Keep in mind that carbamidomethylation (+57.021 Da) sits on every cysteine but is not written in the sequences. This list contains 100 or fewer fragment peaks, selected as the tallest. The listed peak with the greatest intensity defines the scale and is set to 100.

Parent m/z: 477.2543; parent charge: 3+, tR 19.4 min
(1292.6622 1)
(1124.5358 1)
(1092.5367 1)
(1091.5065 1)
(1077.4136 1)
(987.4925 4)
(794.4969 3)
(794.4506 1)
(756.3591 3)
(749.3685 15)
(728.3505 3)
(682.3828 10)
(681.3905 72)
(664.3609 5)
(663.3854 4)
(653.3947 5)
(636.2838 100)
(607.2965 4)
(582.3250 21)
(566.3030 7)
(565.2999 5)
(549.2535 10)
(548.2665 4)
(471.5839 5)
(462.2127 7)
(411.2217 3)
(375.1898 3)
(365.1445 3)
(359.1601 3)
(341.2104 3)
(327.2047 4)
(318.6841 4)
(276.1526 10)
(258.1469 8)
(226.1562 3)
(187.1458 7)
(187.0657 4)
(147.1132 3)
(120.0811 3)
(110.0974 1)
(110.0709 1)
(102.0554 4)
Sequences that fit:
- KPIENVISSGEEK (confidence 0.99)
Modified residues: none; Molecular formula: C61H104N16O23; Theoretical neutral mass: 1428.7460 Da; Matched intensity: 79%; Bond coverage: 9 of 12; Protein match: Seed biotin-containing protein SBP65 (LOC101504303, A0A1S2XET4); Location: 546-558; Organism: Cicer arietinum; Precursor neutral mass: 1428.741 Da
Identified fragments: 636.28 = y6; 681.39 = b6; 582.33 = b5; 749.37 = y7; 276.15 = y2; 549.25 = y5; 258.15 = y2-H2O; 462.21 = y4; 471.58 = p-NH3+++; 565.30 = b5-NH3; 653.39 = a6; 664.36 = b6-NH3; 102.06 = E immonium; 327.20 = int NVI; 663.39 = b6-H2O; 147.11 = y1; 226.16 = b2; 375.19 = y7++; 1091.51 = y10

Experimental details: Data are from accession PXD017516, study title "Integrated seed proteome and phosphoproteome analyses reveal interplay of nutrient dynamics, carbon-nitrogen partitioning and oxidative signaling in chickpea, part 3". The origin of the sample is Cicer arietinum. The proteins were cleaved with trypsin. Note that the instrument was TripleTOF 6600.